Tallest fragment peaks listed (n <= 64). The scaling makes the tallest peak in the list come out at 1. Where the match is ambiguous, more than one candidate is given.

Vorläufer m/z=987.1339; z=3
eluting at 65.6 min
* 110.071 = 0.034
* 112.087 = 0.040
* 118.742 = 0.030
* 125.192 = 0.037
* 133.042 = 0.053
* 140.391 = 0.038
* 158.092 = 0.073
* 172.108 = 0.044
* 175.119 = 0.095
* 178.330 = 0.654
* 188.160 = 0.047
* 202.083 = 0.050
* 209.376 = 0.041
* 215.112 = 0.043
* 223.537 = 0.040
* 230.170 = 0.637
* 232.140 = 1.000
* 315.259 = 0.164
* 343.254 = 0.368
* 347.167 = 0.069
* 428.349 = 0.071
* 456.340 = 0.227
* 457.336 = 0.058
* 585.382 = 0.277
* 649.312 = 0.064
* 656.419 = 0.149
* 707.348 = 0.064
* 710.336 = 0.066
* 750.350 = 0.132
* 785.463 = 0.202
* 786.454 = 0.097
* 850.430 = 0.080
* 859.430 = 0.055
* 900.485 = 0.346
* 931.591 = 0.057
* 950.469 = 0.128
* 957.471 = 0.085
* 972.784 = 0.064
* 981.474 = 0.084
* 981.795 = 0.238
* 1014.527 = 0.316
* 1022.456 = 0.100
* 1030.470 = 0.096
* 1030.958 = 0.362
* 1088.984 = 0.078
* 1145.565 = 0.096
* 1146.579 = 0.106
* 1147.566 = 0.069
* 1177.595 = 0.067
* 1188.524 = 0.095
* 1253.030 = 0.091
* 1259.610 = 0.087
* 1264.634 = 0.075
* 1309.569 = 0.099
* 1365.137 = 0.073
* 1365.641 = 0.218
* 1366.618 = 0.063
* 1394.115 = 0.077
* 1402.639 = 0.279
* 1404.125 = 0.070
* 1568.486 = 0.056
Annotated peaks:
| m/z | ion |
|---|---|
| 175.119 | y1 |
| 232.140 | y2 |
| 347.167 | y3 |
| 1030.470 | y17²⁺ |
| 343.254 | b1 |
| 456.340 | b2 |
| 585.382 | b3 |
| 656.419 | b4 |
| 785.463 | b5 |
| 900.485 | b6 |
| 1014.527 | b7 |
| 1145.565 | b8 |
| 1259.610 | b9 |
| 158.092 | y1-NH3 |
| 215.112 | y2-NH3 |
| 649.312 | y5-NH3 |
| 750.350 | y6-NH3 |
| 950.469 | y8-NH3 |
| 1177.595 | y10-NH3 |
| 1264.634 | y11-NH3 |
| 315.259 | a1 |
| 428.349 | a2 |
| 202.083 | internal SN |
| 112.087 | immonium R-NH3 |
| 133.042 | immonium C(cam) |
| 230.170 | whole tag |
ID: [+229.1629]-LIEAEDNMNC[+57.0215]QMSNITVTYRDGR (0.99)
Mods: a TMT 6/10/11-plex tag on the N-terminus and carbamidomethylation on C10
Elemental formula: C118[13C]4H200N35[15N]O43S3
Matched intensity: 57%
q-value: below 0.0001
Species: Homo sapiens
Precursor neutral mass: 2958.380 Da
Order taken from the database: C10-R20

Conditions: Sample from Homo sapiens. Sample details: material: cultured cells. Proteins were proteolysed with trypsin. These are HCD spectra acquired on Orbitrap Fusion Lumos.